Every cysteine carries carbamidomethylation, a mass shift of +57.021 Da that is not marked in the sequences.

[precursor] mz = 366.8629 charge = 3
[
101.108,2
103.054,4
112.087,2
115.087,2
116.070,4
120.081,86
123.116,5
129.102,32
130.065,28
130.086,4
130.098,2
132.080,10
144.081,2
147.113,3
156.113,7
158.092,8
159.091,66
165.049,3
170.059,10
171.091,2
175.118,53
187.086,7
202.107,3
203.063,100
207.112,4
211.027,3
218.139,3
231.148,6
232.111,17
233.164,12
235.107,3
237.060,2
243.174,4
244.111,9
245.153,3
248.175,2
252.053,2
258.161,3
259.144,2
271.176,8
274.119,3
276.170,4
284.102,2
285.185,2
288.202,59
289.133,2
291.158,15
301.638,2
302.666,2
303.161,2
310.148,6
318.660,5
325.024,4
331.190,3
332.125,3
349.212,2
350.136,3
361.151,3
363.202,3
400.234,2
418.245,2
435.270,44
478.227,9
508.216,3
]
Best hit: KFSDWFIR (prob. 99%)
Elemental formula: C54H75N13O12 | Calculated monoisotopic mass: 1097.5658 Da | Precursor mass error: +1.0 ppm | Explained intensity: 52% | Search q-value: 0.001 | Protein: Eukaryotic translation initiation factor 3 subunit L (DASC09_021430, A0AAV5QJ08)
Peak labels: a1 101.11 | immonium R-NH3 112.09 | immonium F 120.08 | y1-NH3 158.09 | immonium W 159.09 | y1 175.12 | internal FS-CO 207.11 | y3²⁺ 218.14 | internal FS 235.11 | a2 248.18 | b2-H2O 258.16 | b2-NH3 259.14 | y2-NH3 271.18 | b2 276.17 | y2 288.20 | y4-NH3²⁺ 302.67 | internal FSD-H2O 332.13 | internal FSD 350.14 | b3 363.20 | y3-NH3 418.25 | y3 435.27 | b4 478.23

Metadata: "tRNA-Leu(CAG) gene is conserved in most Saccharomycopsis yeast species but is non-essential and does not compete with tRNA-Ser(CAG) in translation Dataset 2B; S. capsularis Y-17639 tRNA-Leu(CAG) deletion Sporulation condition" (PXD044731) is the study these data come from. The sample was prepared from Saccharomycopsis capsularis. Sample conditions: strain: NRRL Y-17639; genotype: tRNA-Leu(CAG) deletion; material: cells; treatment: sporulation condition; medium: YM agar; time: 24 days at 25 °C. Proteins were proteolysed with trypsin. The measurements used Q Exactive as the mass spectrometer and HCD for fragmentation.